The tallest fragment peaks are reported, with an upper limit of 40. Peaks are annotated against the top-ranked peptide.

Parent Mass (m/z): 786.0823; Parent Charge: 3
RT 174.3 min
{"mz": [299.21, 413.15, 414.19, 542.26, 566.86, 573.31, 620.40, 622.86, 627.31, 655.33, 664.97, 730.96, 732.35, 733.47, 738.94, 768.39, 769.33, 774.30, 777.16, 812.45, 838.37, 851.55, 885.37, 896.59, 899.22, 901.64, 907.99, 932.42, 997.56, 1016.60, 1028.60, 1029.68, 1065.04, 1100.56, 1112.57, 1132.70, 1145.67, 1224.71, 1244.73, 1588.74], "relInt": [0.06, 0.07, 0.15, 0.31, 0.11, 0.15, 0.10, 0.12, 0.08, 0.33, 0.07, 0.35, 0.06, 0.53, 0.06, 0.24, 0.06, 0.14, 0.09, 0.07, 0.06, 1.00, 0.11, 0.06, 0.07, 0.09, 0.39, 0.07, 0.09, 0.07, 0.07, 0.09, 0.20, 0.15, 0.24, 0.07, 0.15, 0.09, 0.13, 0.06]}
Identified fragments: no assignments
Putative peptide: not identified

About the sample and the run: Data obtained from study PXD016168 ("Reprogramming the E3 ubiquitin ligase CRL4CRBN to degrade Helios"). Sample source (organism): Homo sapiens. Sample conditions: run type: fraction series; strain: Jurkat; material: cells; health: T-cell acute lymphoblastic leukemia cell line; time: 4 hours; tmt channels: vehicle (DMSO) x3, ALV1 1 µM, ALV2 1 µM; fraction: 8. Proteins were subjected to digestion with trypsin. The mass spectrometer used was Orbitrap Fusion Lumos, with CID as the fragmentation method. Low-resolution MS/MS; allow 0.5 m/z on fragment masses.